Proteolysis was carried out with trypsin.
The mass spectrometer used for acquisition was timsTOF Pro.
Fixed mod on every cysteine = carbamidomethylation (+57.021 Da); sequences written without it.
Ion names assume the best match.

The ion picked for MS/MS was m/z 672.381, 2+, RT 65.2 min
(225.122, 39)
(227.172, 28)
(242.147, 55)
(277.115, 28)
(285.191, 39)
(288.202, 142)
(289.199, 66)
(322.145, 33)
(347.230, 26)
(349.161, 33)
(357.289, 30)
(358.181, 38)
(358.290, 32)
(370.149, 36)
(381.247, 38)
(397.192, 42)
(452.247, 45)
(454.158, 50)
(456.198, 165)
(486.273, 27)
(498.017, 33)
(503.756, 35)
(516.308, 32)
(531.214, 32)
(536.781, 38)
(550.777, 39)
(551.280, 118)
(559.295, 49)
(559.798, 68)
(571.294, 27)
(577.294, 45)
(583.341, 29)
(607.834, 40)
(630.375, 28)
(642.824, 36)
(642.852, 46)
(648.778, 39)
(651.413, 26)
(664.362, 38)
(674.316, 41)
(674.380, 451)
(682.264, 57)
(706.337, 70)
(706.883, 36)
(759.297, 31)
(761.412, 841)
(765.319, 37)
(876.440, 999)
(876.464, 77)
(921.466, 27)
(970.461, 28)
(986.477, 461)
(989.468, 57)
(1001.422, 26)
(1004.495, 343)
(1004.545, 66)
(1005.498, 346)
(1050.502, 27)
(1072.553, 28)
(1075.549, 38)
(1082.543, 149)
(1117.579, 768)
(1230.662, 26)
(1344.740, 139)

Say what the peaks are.
288.202 is y2 +LR, 516.308 is y4 +ID, 674.380 is y6 +GT, 761.412 is y7 +S, 876.440 is y8 +D, 1004.495 is y9 +Q, 1117.579 is y10 +L, 559.295 is y10 2+, 1230.662 is y11 +L, 227.172 is b2 +LL, 583.341 is b5 +LQD, 986.477 is y9-H2O, 550.777 is y10-NH3 2+, 242.147 is LQ internal, 559.798 is y10 2+ isotope, 1005.498 is y9 isotope

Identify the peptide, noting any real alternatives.
LLLQDSGTIDLR
Probability correct: 99%

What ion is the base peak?
m/z 876.440 is identified as y8, representing the last 8 residues (DSGTIDLR), charge 1+.

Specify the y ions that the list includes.
y2, y4, y6, y7, y8, y9, y10 and y11.

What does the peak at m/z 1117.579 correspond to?
m/z: 1117.579 | Ion: y10 | Description: the last 10 residues (LQDSGTIDLR), charge 1+

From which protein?
A disintegrin and metalloproteinase with thrombospondin motifs 13 isoform X1 (adamts13, A0A6P6MU80, Carassius auratus), residues 1315 to 1326 (not unique: other genes encoding it, 12).